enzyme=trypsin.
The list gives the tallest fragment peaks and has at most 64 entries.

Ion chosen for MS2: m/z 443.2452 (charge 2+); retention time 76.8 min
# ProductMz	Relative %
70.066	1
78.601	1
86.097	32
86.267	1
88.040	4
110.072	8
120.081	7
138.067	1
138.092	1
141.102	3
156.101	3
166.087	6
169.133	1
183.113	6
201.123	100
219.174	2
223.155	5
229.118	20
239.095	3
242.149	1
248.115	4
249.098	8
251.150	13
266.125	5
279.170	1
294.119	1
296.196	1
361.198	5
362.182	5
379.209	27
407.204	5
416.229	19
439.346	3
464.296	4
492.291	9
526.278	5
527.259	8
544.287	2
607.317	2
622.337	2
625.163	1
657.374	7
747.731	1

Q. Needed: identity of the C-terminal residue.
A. Phenylalanine [F].

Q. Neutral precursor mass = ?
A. 884.476 Da, calculated as (m/z − 1.00728) × 2.

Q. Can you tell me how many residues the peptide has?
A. 7 residues.

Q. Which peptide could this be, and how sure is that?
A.
  DLLQHLF (firm, 98%)

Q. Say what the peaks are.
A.
immonium L/I: 86.097
a1: 88.040
immonium H: 110.072
immonium F: 120.081
y1: 166.087
a2: 201.123
internal-HL-CO: 223.155
b2: 229.118
internal-LQ: 242.149
internal-HL: 251.150
internal-QH: 266.125
y2: 279.170
internal-LQH: 379.209
y3: 416.229
internal-LLQH: 492.291
y4-H2O: 526.278
y4-NH3: 527.259
y4: 544.287
b5: 607.317
y5: 657.374